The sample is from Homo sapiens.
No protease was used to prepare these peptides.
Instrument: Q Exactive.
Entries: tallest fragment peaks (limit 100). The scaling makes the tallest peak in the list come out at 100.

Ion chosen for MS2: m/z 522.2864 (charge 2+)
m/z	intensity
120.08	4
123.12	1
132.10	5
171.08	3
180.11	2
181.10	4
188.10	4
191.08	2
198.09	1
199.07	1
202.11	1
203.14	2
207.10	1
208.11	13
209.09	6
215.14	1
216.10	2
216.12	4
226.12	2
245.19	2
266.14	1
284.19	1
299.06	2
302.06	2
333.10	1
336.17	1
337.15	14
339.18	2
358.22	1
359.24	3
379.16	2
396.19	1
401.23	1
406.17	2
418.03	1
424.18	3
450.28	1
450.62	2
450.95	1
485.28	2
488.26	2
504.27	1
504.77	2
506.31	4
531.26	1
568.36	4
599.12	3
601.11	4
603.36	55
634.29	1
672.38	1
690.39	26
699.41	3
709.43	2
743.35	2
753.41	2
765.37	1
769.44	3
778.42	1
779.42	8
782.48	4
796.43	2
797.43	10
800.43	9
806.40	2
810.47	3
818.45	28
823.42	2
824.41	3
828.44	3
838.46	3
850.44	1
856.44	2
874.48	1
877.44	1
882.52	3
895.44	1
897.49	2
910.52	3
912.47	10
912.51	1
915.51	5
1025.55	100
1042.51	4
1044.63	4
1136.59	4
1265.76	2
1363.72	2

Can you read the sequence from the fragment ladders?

Precursor at m/z 522.2864 and 2+, hence neutral mass 1042.558 Da.

y ladder (C-terminus first), start = water + proton (19.018):
y1 132.10: +113.08 = L/I
y2 203.14: +71.04 = A
y3 359.24: +156.10 = R
y4 506.31: +147.07 = F
y5 603.36: +97.05 = P
y6 690.39: +87.03 = S
y7 818.45: +128.06 = Q
y8 915.51: +97.06 = P
What is left from the last y ion to MH+: 128.06 = Q

b ladder, starting at 1.007 for a proton, read from the N-terminus:
b2 226.12: +225.11 = a gap, perhaps P + Q
b(n) 912.47: +686.35 = a gap (residues unknown)
From the end of the b ladder to the whole peptide (MH+, less water): 113.08 = L/I

Match = QPQSPFRAL, mass (calc.) = 1042.556 Da. These steps cannot tell L from I.

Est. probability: 0.99
Fragment matches:
* 132.10 = y1
* 203.14 = y2
* 359.24 = y3
* 506.31 = y4
* 603.36 = y5
* 690.39 = y6
* 818.45 = y7
* 915.51 = y8
* 226.12 = b2
* 912.47 = b8
* 672.38 = y6-H2O
* 897.49 = y8-H2O
* 208.11 = b2-H2O
* 209.09 = b2-NH3
* 336.17 = b3-H2O
* 337.15 = b3-NH3
* 424.18 = b4-NH3
* 823.42 = b7-H2O
* 824.41 = b7-NH3
* 895.44 = b8-NH3
* 188.10 = QS-CO internal
* 198.09 = QS-H2O internal
* 216.10 = QS internal
* 401.23 = PFR internal
* 488.26 = SPFR internal
* 120.08 = immonium F